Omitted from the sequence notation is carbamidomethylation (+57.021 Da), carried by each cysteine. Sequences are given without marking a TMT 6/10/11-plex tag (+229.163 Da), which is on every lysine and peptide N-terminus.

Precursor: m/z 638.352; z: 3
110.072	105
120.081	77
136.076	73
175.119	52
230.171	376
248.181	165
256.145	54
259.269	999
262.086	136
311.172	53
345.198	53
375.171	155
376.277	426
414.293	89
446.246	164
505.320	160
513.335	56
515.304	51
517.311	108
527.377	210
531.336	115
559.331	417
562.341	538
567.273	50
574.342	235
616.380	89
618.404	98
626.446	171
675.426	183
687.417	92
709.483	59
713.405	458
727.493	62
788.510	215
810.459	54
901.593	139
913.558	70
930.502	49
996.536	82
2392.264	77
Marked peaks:
230.171: intact tag
345.198: b1
376.277: y1
446.246: b2
505.320: y2
531.336: a3
559.331: b3
562.341: y3
675.426: y4
713.405: b5
810.459: b6
996.536: b7
Putative peptide: DTLPGPWNQIGEK (90%)
Modified residues: only the fixed ones | Explained intensity: 44% | Cleavages seen: 10 of 12 | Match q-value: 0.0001 | Source protein: Small ribosomal subunit protein bS1 homolog (ypfD, P38494) | Protein's organism: Bacillus subtilis | Stretches of unproven order: P4-G5, N8-Q9

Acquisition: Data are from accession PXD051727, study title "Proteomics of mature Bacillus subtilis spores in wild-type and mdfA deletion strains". The analysed material came from Bacillus subtilis PY79. The study asks how metabolic differentiation during sporulation, which depends on the mdfA (yjbA) gene, affects the proteome of mature Bacillus subtilis spores. Wild-type and mdfA deletion spores were labelled with two TMT10plex tags (129C and 130N), combined, and split into eight high-pH reversed-phase fractions. Recorded for this sample: strain: PY79; material: mature spores; extract: high pH reversed-phase peptide fraction; fraction: 4. Cleaved with trypsin. Tandem mass spectra were obtained on Orbitrap Fusion.